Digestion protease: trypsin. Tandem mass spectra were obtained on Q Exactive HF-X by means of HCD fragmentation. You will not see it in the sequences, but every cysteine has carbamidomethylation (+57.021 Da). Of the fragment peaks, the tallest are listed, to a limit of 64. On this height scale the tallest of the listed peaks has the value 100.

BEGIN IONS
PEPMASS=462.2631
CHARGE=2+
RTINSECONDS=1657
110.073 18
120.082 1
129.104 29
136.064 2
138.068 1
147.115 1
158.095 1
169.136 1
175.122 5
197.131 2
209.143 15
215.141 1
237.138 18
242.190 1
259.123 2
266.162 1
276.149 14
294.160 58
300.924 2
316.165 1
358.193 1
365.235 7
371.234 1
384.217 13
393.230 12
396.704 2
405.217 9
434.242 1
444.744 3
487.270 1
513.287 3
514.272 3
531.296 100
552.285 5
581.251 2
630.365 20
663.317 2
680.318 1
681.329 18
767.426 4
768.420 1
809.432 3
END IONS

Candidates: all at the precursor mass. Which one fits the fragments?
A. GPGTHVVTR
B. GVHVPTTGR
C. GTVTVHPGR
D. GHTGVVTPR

Answer: B, GVHVPTTGR. Matched ions (b and y): 1 for A, 8 for B, 1 for C and 2 for D.

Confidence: confident
Annotated peaks: 175.122 is y(1), 434.242 is y(4), 531.296 is y(5), 630.365 is y(6), 767.426 is y(7), 384.217 is y(7)²⁺, 294.160 is b(3), 393.230 is b(4), 158.095 is y(1)-NH3, 316.165 is y(3)-NH3, 513.287 is y(5)-H2O, 514.272 is y(5)-NH3, 276.149 is b(3)-H2O, 129.104 is a(2), 266.162 is a(3), 365.235 is a(4), 169.136 is int VP-CO, 197.131 is int VP, 209.143 is int VH-CO, 237.138 is int VH, 110.073 is Imm-H